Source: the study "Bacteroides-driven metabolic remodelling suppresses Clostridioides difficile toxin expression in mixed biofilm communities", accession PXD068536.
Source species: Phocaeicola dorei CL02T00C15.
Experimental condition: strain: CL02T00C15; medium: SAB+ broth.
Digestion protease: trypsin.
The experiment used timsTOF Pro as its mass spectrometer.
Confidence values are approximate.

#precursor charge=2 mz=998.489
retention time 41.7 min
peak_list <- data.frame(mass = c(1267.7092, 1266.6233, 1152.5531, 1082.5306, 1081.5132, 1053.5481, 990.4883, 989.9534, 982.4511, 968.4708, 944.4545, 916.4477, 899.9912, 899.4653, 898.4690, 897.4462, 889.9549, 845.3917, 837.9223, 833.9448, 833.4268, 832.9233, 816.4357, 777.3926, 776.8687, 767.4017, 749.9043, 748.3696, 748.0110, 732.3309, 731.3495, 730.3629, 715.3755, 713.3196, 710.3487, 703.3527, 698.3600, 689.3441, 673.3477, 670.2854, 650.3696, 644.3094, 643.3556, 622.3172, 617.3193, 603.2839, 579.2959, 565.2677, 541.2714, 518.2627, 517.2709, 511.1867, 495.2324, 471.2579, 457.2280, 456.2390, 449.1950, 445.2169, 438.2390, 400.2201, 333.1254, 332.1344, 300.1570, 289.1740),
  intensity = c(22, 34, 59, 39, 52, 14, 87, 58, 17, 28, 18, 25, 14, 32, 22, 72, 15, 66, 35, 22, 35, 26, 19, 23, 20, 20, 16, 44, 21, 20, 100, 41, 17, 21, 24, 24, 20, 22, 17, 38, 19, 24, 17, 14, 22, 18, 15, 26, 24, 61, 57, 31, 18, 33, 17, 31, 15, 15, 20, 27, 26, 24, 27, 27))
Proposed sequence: MAELGTQLAHVDGGVPNMR
Match probability: 99%
Lower-ranked matches: none
Theoretical neutral mass: 1994.9666 Da | Intensity explained: 34% | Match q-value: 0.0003 | Source protein: Glucose-6-phosphate isomerase (pgi, A0AA37KKW3) | Order not fixed by the main ion series: M1-A2, G5-T6, G14-R19
Fragment matches: 673.3477: y6; 730.3629: y7; 845.3917: y8; 944.4545: y9; 1081.5132: y10; 541.2714: y10^2; 1152.5531: y11; 832.9233: y16^2; 897.4462: y17^2; 445.2169: b4; 603.2839: b6; 731.3495: b7; 1266.6233: b12; 713.3196: b7-H2O; 300.1570: internal ELG; 400.2201: internal LGTQ; 833.4268: y16^2 iso1